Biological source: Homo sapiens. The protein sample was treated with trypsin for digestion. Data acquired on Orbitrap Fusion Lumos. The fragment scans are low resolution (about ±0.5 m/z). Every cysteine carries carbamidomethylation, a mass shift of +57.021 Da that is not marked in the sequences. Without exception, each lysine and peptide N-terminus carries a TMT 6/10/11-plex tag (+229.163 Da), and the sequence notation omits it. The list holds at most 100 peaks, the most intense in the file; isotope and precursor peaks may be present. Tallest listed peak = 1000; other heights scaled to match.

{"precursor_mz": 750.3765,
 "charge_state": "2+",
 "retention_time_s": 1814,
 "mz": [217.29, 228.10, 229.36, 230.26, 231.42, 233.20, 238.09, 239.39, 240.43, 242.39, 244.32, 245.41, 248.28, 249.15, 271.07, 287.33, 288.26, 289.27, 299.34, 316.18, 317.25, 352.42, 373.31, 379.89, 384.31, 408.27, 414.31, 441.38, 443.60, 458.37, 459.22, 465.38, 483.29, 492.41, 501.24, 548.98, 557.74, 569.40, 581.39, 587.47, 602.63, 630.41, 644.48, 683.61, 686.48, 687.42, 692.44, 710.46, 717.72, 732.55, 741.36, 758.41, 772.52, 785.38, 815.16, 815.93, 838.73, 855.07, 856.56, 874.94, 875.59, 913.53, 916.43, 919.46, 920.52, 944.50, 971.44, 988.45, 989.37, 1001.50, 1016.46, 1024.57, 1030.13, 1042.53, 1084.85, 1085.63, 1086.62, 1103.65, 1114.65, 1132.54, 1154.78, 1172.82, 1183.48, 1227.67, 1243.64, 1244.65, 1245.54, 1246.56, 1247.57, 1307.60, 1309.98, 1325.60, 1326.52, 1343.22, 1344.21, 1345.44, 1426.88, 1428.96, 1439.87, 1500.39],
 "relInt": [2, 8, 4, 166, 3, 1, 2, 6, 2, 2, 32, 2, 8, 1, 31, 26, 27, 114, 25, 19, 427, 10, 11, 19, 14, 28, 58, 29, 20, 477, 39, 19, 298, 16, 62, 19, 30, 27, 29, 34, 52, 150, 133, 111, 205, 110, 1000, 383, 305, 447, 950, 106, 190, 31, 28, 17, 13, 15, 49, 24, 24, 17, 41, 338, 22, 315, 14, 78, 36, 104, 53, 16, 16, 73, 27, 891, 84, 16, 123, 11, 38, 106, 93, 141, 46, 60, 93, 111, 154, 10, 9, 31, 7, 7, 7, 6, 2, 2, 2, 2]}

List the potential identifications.
SPS(+79.97)FGAGEGLLR, probability 0.98

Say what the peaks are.
precursor-H2O²⁺ 741.36, y11-H3PO4 1085.63, y4 458.37, b1 317.25, b4-H2O 710.46, y9 919.46, b8-H3PO4 944.50, b3-H3PO4 483.29, y8 772.52, b4-H3PO4 630.41, b11-H3PO4 1227.67, y6 644.48, b10-H3PO4 1114.65, a1 289.27, b6-H3PO4 758.41, b9-H3PO4 1001.50, y11 1183.48, y10-H3PO4 988.45, b8 1042.53, b2 414.31, b6 856.56, y4 iso1 459.22, y10-H3PO4 iso1 989.37, y5 587.47, b11 1325.60, b5 785.38, y4-NH3 441.38, b3 581.39, y5-H2O 569.40, y2 288.26, y9 iso1 920.52, b11 iso1 1326.52